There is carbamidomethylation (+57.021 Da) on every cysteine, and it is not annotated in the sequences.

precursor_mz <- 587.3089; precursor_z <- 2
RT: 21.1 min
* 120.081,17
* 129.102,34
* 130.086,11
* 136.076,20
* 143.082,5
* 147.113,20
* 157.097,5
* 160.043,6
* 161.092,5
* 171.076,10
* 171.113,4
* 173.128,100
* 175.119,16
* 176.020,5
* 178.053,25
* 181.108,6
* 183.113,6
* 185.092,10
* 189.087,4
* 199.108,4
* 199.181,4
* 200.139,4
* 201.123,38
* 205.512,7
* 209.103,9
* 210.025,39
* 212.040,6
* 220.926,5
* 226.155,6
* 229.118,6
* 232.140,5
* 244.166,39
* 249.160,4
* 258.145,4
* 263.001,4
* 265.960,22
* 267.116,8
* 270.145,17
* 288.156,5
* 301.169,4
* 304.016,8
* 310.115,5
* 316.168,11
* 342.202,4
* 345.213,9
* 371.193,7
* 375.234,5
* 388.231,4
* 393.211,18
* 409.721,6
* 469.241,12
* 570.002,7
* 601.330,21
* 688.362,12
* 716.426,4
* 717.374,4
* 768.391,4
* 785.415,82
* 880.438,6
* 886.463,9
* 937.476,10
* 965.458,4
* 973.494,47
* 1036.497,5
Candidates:
#1 SISTPSPESLR (99%)
Elemental formula: C49H84N14O19
Error: -0.4 ppm
Matched intensity: 51%
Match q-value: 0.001
Measured neutral mass: 1172.603 Da
Peaks accounted for:
y1: 175.119
y3: 375.234
y5: 601.330
y5^2+: 301.169
y6: 688.362
y7: 785.415
y7^2+: 393.211
y8: 886.463
y9: 973.494
b2: 201.123
b3: 288.156
y7-17: 768.391
b2-18: 183.113
b3-18: 270.145
b4-18: 371.193
a2: 173.128
PS-28 internal: 157.097
ST-28 internal: 161.092
ST-18 internal: 171.076
TP-28 internal: 171.113
PS internal: 185.092
ST internal: 189.087
TP internal: 199.108

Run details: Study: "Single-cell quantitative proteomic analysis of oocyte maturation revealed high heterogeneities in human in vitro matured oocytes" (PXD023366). The sample comes from Homo sapiens. The sample: material: oocyte (single cell); time: metaphase II; treatment: in vitro maturation. The sample was digested using trypsin. Mass spectrometer: Q Exactive HF. Fragmentation method: HCD.